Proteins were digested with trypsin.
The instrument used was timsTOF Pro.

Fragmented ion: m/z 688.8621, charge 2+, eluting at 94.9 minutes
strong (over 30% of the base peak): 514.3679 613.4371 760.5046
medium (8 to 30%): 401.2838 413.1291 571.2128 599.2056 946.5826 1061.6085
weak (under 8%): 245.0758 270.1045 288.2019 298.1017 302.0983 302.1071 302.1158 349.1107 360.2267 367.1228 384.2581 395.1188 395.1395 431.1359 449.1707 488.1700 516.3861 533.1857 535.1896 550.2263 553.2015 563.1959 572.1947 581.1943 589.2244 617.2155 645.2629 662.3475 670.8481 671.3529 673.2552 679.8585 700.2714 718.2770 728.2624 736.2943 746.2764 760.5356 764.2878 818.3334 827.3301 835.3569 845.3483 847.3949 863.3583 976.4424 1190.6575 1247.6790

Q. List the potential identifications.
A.
- EGEDWFVLILR, 99%

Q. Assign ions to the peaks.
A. int(ED) = 245.0758 | y2 = 288.2019 | b3-18 = 298.1017 | int(GED) = 302.0983 | int(FVL) = 360.2267 | y3-17 = 384.2581 | y3 = 401.2838 | b4-18 = 413.1291 | b4 = 431.1359 | y4 = 514.3679 | a5 = 589.2244 | b5-18 = 599.2056 | y5 = 613.4371 | b5 = 617.2155 | precursor-18^2 = 679.8585 | a6 = 736.2943 | b6-18 = 746.2764 | y6 = 760.5046 | b6 = 764.2878 | a7 = 835.3569 | b7-18 = 845.3483 | b7 = 863.3583 | y7 = 946.5826 | b8 = 976.4424 | y8 = 1061.6085 | y9 = 1190.6575 | y10 = 1247.6790

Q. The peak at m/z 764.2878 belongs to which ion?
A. m/z 764.2878 = b6; the first 6 residues (EGEDWF), charge 1+.

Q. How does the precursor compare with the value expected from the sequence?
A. The expected m/z is 688.8641, making the error -2.9 ppm.

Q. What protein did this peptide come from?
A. Sex hormone-binding globulin (shbg, Q2WFI5, Oncorhynchus mykiss), residues 90 to 100; number of other genes with the same peptide: 2.